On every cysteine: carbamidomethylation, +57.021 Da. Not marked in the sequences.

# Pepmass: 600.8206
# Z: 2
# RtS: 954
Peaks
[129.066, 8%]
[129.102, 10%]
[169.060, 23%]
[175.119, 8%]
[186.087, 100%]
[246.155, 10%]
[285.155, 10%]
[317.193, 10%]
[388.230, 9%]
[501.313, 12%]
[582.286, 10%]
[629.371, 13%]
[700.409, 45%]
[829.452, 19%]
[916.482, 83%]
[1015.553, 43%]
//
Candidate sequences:
#1 GQLSDAQLAAAR - 0.99
Modified residues: none
Elemental formula: C49H85N17O18
Calculated mass: 1199.6258 Da
Mass error: +0.7 ppm
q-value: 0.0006
Observed mass: 1199.627 Da
Order not fixed by the main ion series: G1-Q2, L3-D5
Assigned peaks:
175.119,y1
246.155,y2
317.193,y3
388.230,y4
501.313,y5
629.371,y6
700.409,y7
1015.553,y10
186.087,b2
169.060,b2-NH3

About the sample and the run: Sample conditions: material: biological traces on historical clothing; extract: SDS-PAGE single band, trypsin digest. Peptides were generated by digestion with trypsin. Measurements were performed with Orbitrap Astral as the instrument.